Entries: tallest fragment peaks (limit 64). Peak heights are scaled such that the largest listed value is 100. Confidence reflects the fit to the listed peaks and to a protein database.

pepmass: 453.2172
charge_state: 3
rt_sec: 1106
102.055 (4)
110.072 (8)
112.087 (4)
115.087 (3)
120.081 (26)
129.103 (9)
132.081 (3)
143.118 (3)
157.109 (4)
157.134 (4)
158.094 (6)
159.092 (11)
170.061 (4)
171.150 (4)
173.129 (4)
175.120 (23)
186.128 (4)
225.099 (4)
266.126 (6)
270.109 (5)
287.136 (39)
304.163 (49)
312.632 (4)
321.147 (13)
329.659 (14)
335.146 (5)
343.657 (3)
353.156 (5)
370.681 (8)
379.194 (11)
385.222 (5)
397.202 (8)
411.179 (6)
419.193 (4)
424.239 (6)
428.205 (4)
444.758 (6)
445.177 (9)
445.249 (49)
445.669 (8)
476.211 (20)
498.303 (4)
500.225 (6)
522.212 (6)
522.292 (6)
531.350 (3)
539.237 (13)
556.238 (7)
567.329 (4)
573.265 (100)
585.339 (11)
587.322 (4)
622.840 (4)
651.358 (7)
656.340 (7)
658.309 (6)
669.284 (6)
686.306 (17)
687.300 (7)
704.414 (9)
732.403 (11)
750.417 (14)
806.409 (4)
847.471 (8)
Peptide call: WSHQFVPGDER
Probability: 99%
Not ruled out: none found
Mods: none | Calculated mass: 1356.6211 Da | Precursor error: +6.4 ppm | Intensity explained: 58% | Bond coverage: 8 of 10 | From protein: N-acetylmuramoyl-L-alanine amidase (DVU_2371, Q729I0) | Protein positions: 200-210 | Organism: Nitratidesulfovibrio vulgaris | Order not fixed by the main ion series: W1-H3
Identified fragments:
* 573.27 = y5
* 304.16 = y2
* 287.14 = y5++
* 120.08 = immonium F
* 175.12 = y1
* 476.21 = y4
* 686.31 = b5
* 539.24 = b4
* 159.09 = immonium W
* 110.07 = immonium H
* 556.24 = y5-NH3
* 411.18 = b3
* 669.28 = b5-NH3
* 658.31 = a5
* 266.13 = int(HQ)
* 500.23 = int(SHQF)
* 522.21 = b4-NH3
* 158.09 = y1-NH3
* 270.11 = int(PGD)
* 335.15 = b5-NH3++
* 353.16 = int(SHQ)
* 225.10 = int(SH)
* 112.09 = immonium R-NH3
* 157.11 = y1-H2O
* 102.06 = immonium E
* 419.19 = y3
* 343.66 = b5++
Likely interfering peptide: RVELSFR (2+), giving b3 385.22, b4 498.30, b5 585.34, b6 732.40, y6 750.42

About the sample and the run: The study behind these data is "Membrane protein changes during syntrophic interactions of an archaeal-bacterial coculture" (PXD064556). Organisms in this study: Nitratidesulfovibrio vulgaris str. Hildenborough and Methanococcus maripaludis S2. Sample conditions: material: whole cells; medium: CCMA medium, anaerobic, 37 °C; time: stationary phase. Digested with trypsin. Spectra were acquired by HCD fragmentation; the instrument was Orbitrap Exploris 480.